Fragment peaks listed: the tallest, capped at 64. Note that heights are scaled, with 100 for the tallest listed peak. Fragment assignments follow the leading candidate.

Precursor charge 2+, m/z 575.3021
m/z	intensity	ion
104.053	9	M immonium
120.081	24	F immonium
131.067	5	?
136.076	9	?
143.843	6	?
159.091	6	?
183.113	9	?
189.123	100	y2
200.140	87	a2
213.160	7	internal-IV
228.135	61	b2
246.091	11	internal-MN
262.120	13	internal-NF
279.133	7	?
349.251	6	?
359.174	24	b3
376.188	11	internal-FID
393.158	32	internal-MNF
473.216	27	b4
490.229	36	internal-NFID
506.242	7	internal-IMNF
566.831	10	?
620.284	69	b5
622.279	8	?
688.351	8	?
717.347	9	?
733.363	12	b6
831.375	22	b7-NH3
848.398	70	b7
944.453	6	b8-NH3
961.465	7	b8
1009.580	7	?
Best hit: NIMNFIDIVA (99%)
Modified residues: none; Monoisotopic mass: 1148.5900 Da; Precursor error: -0.3 ppm; Share of listed intensity explained: 88%; Cleavages seen: 7 of 9; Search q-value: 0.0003; Organism: Mus musculus; Measured neutral mass: 1148.590 Da; Order not fixed by the main ion series: N1-I2, V9-A10

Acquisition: Sample source (organism): Mus musculus. Conditions of this sample: material: brain. Peptides were generated by digestion with trypsin. Instrument used: Q Exactive.